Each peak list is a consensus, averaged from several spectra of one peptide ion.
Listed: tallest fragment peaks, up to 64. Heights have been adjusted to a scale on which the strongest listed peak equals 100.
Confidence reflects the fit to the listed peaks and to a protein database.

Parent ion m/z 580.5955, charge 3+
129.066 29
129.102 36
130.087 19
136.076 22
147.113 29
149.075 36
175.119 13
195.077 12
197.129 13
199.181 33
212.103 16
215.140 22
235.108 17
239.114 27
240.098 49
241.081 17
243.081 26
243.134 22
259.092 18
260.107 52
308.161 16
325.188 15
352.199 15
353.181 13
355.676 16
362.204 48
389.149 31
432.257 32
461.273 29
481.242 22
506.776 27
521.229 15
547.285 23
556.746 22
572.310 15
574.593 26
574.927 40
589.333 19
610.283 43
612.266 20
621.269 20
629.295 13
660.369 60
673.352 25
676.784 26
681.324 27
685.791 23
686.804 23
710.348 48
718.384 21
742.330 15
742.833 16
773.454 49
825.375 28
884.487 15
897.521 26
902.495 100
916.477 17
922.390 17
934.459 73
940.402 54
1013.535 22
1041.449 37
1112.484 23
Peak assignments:
y(1) +K	147.113
y(3) +RE	432.257
y(4) +D	547.285
y(5) +Y	710.348
y(5)(2+)	355.676
y(6) +D	825.375
y(7) +S[+27.9949]	940.402
y(8) +T	1041.449
y(8)(2+)	521.229
y(9) +A	1112.484
y(9)(2+)	556.746
y(10)(2+) +E	621.269
y(11)(2+) +E	685.791
y(12)(2+) +I	742.330
y(1)-H2O	129.102
y(1)-NH3	130.087
y(7)-H2O	922.390
y(10)-H2O(2+)	612.266
y(11)-H2O(2+)	676.784
b(2)-H2O	239.114
b(2)-NH3	240.098
b(3)-H2O	352.199
b(3)-NH3	353.181
b(4)-H2O	481.242
b(5)-H2O	610.283
b(6)-H2O	681.324
parent-H2O(3+)	574.593
IE-CO internal	215.140
EE-H2O internal	241.081
IE internal	243.134
EE internal	259.092
Y immonium	136.076
parent-H2O(3+) iso1	574.927
y(12)(2+) iso1	742.833
Top hit: QQIEEATS[+27.9949]DYDREK
Certainty: 99%
Mods: formylation on S8
Monoisotopic mass: 1738.7646 Da
Matched intensity: 50%
Cleavages seen: 11 of 13
Source protein: Chaperonin GroEL (groEL, P0A6F5)
Position in protein: 351-364
Protein's organism: Escherichia coli

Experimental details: organism=Escherichia coli. Note that fragmentation was by HCD.